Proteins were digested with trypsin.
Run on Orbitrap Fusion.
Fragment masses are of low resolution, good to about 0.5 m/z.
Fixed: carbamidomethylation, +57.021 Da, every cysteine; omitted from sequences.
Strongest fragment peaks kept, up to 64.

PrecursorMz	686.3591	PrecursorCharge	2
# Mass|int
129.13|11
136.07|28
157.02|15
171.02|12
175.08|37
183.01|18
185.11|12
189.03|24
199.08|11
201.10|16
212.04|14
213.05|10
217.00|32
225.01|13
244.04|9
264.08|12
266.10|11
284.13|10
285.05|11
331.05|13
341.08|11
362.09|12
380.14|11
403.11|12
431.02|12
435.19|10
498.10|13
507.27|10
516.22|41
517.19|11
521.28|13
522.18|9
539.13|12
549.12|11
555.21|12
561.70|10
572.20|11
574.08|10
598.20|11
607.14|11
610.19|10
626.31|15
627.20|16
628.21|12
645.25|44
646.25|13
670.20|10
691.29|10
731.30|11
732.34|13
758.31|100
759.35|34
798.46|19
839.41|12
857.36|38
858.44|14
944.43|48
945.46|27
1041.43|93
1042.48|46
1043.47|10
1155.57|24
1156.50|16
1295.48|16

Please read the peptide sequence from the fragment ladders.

For the precursor at m/z 686.3591 in charge state 2+, the neutral mass is 1370.704 Da.

The y-ion series, read from the C-terminus, with a start of 19.018 (water plus a proton):
y1 175.08: +156.06 = R
y3 403.11: +228.03 = a gap that could be D + L/I, or E + V, or M + P, or N + N
y4 516.22: +113.11 = L/I
y5 645.25: +129.03 = E
y6 758.31: +113.06 = L/I
y7 857.36: +99.05 = V
y8 944.43: +87.07 = S
y9 1041.43: +97.00 = P
y10 1155.57: +114.14 = N
Last y ion to MH+: 216.14 = a gap that could be D + T, or E + S

b fragments, read from the N-terminus, starting with one proton (1.007):
b2 217.00: +215.99 = a gap that could be D + T, or E + S
b3 331.05: +114.05 = N

Sequence with mass gaps: (215.99 Da)NPSVLEL(228.03 Da)R. Mass does not tell L from I, so L stands for either.

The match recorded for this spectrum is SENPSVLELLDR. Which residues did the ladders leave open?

The gap of 215.99 is SE, calculated 216.075.
The gap of 228.03 is LD, calculated 228.111.
Whole peptide: calculated 1370.704 Da, measured 1370.704.

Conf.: 0.99
Peak identities: 157.02: y1-H2O, 175.08: y1, 189.03: a2, 217.00: b2, 331.05: b3, 403.11: y3, 498.10: b5-NH3, 516.22: y4, 517.19: y4 isotope, 521.28: y9++, 645.25: y5, 646.25: y5 isotope, 758.31: y6, 759.35: y6 isotope, 839.41: y7-H2O, 857.36: y7, 858.44: y7 isotope, 944.43: y8, 945.46: y8 isotope, 1041.43: y9, 1042.48: y9 isotope, 1155.57: y10, 1156.50: y10 isotope